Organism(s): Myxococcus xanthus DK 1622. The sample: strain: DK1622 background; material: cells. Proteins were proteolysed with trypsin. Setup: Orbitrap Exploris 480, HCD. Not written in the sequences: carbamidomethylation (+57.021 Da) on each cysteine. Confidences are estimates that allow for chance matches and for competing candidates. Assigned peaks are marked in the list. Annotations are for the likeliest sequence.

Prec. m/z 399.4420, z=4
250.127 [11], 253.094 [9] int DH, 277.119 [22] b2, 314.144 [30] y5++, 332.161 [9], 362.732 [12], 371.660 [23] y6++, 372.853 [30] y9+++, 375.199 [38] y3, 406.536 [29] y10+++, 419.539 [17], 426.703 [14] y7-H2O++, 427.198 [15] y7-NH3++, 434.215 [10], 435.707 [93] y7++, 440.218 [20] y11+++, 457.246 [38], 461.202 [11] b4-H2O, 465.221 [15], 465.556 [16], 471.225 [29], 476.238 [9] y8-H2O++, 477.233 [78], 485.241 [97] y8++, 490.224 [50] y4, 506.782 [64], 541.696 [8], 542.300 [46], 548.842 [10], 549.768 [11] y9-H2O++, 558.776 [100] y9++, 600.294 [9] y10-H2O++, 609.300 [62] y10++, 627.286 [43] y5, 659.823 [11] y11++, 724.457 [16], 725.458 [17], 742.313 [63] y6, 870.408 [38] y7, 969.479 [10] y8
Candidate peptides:
1. FETTFVKDHDEAR (99%)
Modified residues: none
Elemental formula: C70H103N19O24
Precursor mass error: -2.2 ppm
Matched intensity: 68%
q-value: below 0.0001
Protein: STAS/SEC14 domain-containing protein (MXAN_7297, Q1CW13)
Protein positions: 123-135
Taxon: Myxococcus xanthus
Stretches of unproven order: F1-E2, E11-R13